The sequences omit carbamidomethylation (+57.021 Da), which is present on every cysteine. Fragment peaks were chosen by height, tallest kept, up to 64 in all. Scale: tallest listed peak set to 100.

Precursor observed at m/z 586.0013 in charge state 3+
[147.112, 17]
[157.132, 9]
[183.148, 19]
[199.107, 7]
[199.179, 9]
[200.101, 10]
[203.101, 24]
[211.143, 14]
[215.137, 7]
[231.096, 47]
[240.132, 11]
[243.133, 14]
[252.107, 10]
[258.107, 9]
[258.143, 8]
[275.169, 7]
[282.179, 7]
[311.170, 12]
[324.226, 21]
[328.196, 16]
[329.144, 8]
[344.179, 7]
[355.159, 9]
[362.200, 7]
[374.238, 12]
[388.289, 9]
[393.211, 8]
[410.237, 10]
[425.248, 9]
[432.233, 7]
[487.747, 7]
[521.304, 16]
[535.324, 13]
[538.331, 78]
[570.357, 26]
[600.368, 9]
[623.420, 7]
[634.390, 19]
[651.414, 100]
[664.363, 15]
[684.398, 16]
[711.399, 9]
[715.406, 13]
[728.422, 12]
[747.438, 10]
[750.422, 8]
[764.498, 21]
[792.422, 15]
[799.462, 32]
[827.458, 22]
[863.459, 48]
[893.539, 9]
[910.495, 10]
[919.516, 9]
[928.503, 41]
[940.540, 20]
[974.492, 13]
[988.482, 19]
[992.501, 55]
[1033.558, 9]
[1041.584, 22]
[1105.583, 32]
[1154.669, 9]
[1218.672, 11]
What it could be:
  KQAPIIIEAQEM[+15.9949]LKK, probability 0.99
Modified residues: oxidation on M12; Chemical formula: C78H138N20O23S; Theoretical neutral mass: 1754.9964 Da; Precursor mass error: -8.2 ppm; Share of listed intensity explained: 72%; Backbone bonds with an ion: 12 of 14; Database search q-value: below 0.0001; Protein's organism: Flavobacterium johnsoniae; Measured neutral mass: 1754.982 Da; Order not fixed by the main ion series: K1-Q2, L13-K14
Explained peaks: {"b6": 651.41, "b5": 538.33, "y8": 992.50, "y7": 863.46, "y8-CH4SO": 928.50, "y7-CH4SO": 799.46, "y9": 1105.58, "y9-CH4SO": 1041.58, "int PII": 324.23, "b7": 764.50, "int PI-CO": 183.15, "b6-NH3": 634.39, "y1": 147.11, "b5-NH3": 521.30, "b3": 328.20, "y5": 664.36, "y6": 792.42, "int PI": 211.14, "int IE": 243.13, "y4": 535.32, "y8-H2O": 974.49, "b3-NH3": 311.17, "b7-NH3++": 374.24, "y6-CH4SO": 728.42, "y10": 1218.67, "b2-NH3": 240.13, "int QA": 200.10, "int QAPI": 410.24, "y5-CH4SO": 600.37, "int QE": 258.11, "b4": 425.25, "b8": 893.54, "y10-CH4SO": 1154.67, "y3": 388.29, "int EAQ": 329.14, "y13++": 750.42, "int API": 282.18, "a6": 623.42, "y8-H2O++": 487.75, "y7++": 432.23, "int IE-CO": 215.14}

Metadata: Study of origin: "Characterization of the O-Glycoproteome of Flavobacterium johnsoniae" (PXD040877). Organism of origin: Flavobacterium johnsoniae UW101. Experimental condition: strain: UW101; material: soluble fraction; extract: SDS-PAGE gel bands, trypsin digest. Proteolysis was carried out with trypsin. These spectra were measured on Orbitrap Fusion Lumos.